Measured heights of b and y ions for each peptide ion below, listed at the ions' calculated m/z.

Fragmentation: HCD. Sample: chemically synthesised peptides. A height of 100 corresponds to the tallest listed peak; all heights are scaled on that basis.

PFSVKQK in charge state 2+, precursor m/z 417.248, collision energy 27
589.37(100) [y5]
736.44(70) [y6]
245.13(28) [b2]
403.27(14) [y3]
147.11(12) [y1]
275.17(12) [y2]
332.16(9) [b3]
368.72(9) [y6++]
502.33(9) [y4]
431.23(5) [b4]
559.32(5) [b5]
687.38(5) [b6]

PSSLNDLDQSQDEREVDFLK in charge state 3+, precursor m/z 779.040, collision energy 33
147.11(100) [y1]
918.93(70) [y15++]
407.27(59) [y3]
260.20(55) [y2]
185.09(52) [b2]
964.93(48) [b17++]
861.42(39) [y14++]
272.12(38) [b3]
747.37(38) [y12++]
1119.53(29) [y19++]
975.96(25) [y16++]
518.28(23) [y8++]
804.88(23) [y13++]
1076.01(21) [y18++]
499.25(12) [b5]
614.28(12) [b6]
842.39(12) [b8]
1365.66(12) [y11]
1035.55(9) [y8]
385.21(7) [b4]
522.29(7) [y4]

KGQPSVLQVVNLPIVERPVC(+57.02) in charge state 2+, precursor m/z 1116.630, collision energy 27
969.52(100) [y8]
1295.71(54) [y11]
1263.74(49) [b12]
1196.65(48) [y10]
1027.61(40) [b19++]
1036.61(37) [b10]
314.18(35) [b3]
937.55(33) [b9]
960.04(33) [y17++]
710.42(29) [b7]
1522.84(29) [y13]
597.34(28) [b6]
1394.78(26) [y12]
1635.93(24) [y14]
1052.58(21) [y19++]
1082.60(21) [y9]
929.55(20) [b17++]
1919.08(20) [y17]
838.48(19) [b8]
531.27(18) [y4]
660.31(16) [y5]
759.38(16) [y6]
1150.66(16) [b11]
1024.07(10) [y18++]
375.17(9) [y3]
1734.99(6) [y15]
179.05(5) [y1]
1473.88(5) [b14]
1701.99(5) [b16]
498.27(4) [b5]
1572.95(4) [b15]

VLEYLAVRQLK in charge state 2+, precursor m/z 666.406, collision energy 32
714.46(100) [y6]
1119.65(90) [y9]
213.16(88) [b2]
990.61(80) [y8]
827.55(75) [y7]
342.20(48) [b3]
616.87(46) [y10++]
560.33(40) [y9++]
643.42(31) [y5]
495.81(27) [y8++]
544.36(22) [y4]
147.11(21) [y1]
505.27(13) [b4]
1072.61(10) [b9]
1232.74(9) [y10]
1185.70(8) [b10]
260.20(7) [y2]
944.56(7) [b8]
414.28(6) [y7++]
357.73(3) [y6++]
388.26(3) [y3]
618.35(3) [b5]
689.39(3) [b6]
472.78(2) [b8++]
536.81(2) [b9++]

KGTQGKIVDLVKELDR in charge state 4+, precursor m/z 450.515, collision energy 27
557.65(100) [y15+++]
532.27(75) [y4]
600.35(56) [b6]
660.37(56) [y5]
436.76(50) [y7++]
330.69(44) [y5++]
543.81(44) [y9++]
464.27(38) [b9++]
520.81(31) [b10++]
175.12(25) [y1]
403.23(25) [y3]
494.28(25) [y8++]
570.34(12) [b11++]
290.15(6) [y2]
357.22(6) [b7++]
380.22(6) [y6++]
538.65(6) [y14+++]
542.31(6) [b15+++]
692.91(6) [y12++]

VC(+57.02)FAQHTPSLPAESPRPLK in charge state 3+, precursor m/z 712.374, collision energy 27
497.79(100) [y9++]
994.57(54) [y9]
1141.55(28) [b10]
938.51(25) [y17++]
260.11(16) [b2]
826.48(16) [y7]
697.44(15) [y6]
844.38(15) [b7]
897.52(14) [y8]
514.73(11) [b9++]
610.40(10) [y5]
765.43(8) [y14++]
1028.46(8) [b9]
554.33(7) [y10++]
147.11(6) [y1]
571.28(6) [b10++]
646.37(6) [y12++]
864.97(6) [y16++]
1291.74(6) [y12]
696.90(5) [y13++]
407.17(4) [b3]
619.80(4) [b11++]
743.33(4) [b6]
1018.52(4) [y18++]
349.22(3) [y6++]
422.69(3) [b7++]
357.25(2) [y3]
478.21(2) [b4]
606.27(2) [b5]
655.32(2) [b12++]
719.84(2) [b13++]
829.45(2) [y15++]
889.94(2) [b16++]
413.74(1) [y7++]
449.26(1) [y8++]
1194.68(1) [y11]

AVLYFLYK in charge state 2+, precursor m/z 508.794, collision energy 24
846.48(100) [y6]
171.11(33) [b2]
733.39(32) [y5]
423.74(12) [y6++]
570.33(11) [y4]
284.20(8) [b3]
147.11(4) [y1]
310.18(4) [y2]
423.26(3) [y3]
473.28(2) [y7++]
945.54(2) [y7]

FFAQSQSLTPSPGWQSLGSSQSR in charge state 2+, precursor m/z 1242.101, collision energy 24
1473.71(100) [y14]
1289.62(41) [y12]
1574.76(36) [y15]
1010.49(28) [b9]
621.30(23) [y6]
821.41(16) [y8]
909.45(12) [b8]
949.47(11) [y9]
1194.58(10) [b11]
1774.87(9) [y17]
709.33(8) [b6]
477.24(7) [y4]
494.24(6) [b4]
1687.84(6) [y16]
262.15(5) [y2]
295.14(5) [b2]
564.27(5) [y5]
734.38(5) [y7]
796.36(5) [b7]
1095.03(5) [y21++]
581.27(4) [b5]
1059.51(4) [y20++]
1291.63(4) [b12]
1376.66(4) [y13]
175.12(3) [y1]
366.18(3) [b3]
995.48(3) [y19++]
1135.55(3) [y10]
1989.96(3) [y19]
390.21(2) [y3]
737.36(2) [y14++]
1534.73(2) [b14]
1662.79(2) [b15]
1862.91(2) [b17]
1902.93(2) [y18]
645.32(1) [y12++]
951.97(1) [y18++]
1107.55(1) [b10]
1192.57(1) [y11]